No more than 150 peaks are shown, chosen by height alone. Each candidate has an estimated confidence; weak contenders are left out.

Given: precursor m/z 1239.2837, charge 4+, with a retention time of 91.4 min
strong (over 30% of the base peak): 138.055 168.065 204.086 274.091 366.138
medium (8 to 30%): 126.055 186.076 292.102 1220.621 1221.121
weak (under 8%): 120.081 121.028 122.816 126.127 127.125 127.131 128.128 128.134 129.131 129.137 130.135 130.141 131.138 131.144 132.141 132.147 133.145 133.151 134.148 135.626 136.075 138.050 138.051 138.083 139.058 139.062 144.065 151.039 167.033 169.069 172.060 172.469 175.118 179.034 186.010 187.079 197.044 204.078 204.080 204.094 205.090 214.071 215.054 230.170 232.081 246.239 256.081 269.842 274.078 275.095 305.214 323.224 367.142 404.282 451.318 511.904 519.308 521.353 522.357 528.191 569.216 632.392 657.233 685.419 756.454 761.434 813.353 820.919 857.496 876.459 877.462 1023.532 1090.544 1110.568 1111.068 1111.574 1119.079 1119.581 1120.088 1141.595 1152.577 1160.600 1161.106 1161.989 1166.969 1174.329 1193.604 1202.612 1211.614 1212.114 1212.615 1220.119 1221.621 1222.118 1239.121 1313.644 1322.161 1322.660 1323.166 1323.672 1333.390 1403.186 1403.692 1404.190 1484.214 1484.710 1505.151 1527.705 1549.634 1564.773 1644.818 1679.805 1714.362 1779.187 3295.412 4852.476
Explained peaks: 138.06 is ox HexNAc fragment, 204.09 is ox HexNAc, 366.14 is ox HexHexNAc, 168.07 is ox HexNAc-2H2O, 274.09 is ox NeuAc-H2O, 1220.62 is Y1(2+), 1221.12 is Y1(2+) isotope, 186.08 is ox HexNAc-H2O, 292.10 is ox NeuAc, 127.13 is reporter ion, 129.14 is reporter ion, 1119.08 is Y0(2+), 126.13 is reporter ion, 132.15 is reporter ion, 129.13 is reporter ion, 1221.62 is Y1(2+) 2nd isotope, 876.46 is b5, 451.32 is y1, 127.13 is reporter ion, 131.14 is reporter ion, 1322.16 is Y2(2+), 133.15 is reporter ion, 134.15 is reporter ion, 522.36 is y2, 131.14 is reporter ion, 139.06 is ox HexNAc fragment isotope, 761.43 is b4, 128.13 is reporter ion, 367.14 is ox HexHexNAc isotope, 128.13 is reporter ion, 130.14 is reporter ion, 205.09 is ox HexNAc isotope, 133.15 is reporter ion, 144.07 is ox HexNAc fragment, 1322.66 is Y2(2+) isotope, 1119.58 is Y0(2+) isotope, 130.14 is reporter ion, 685.42 is y3, 657.23 is ox HexHexNAcNeuAc, 132.14 is reporter ion, 1403.69 is Y3(2+) isotope, 404.28 is b1, 519.31 is b2, 169.07 is ox HexNAc-2H2O isotope, 1120.09 is Y0(2+) 2nd isotope, 1403.19 is Y3(2+), 756.45 is y4, 1484.21 is Y4(2+), 305.21 is cleaved tag, 275.10 is ox NeuAc-H2O isotope, 528.19 is ox Hex2HexNAc, 1323.17 is Y2(2+) 2nd isotope, 1484.71 is Y4(2+) isotope, 1152.58 is b7, 1404.19 is Y3(2+) 2nd isotope, 1023.53 is b6, 1222.12 is Y1(2+) 3rd isotope, 1323.67 is Y2(2+) 3rd isotope, 187.08 is ox HexNAc-H2O isotope, 857.50 is y5, 877.46 is b5 isotope
Call: (tmtpro)-VDLEDFENNTAYAK(tmtpro) with an N-glycan of about 2717 Da, composition not settled
ID confidence: 90%
Neutral mass: 4953.106 Da

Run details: Source organism: Homo sapiens. Digestion: trypsin. Fragmentation by HCD; spectra measured on Orbitrap Exploris 480.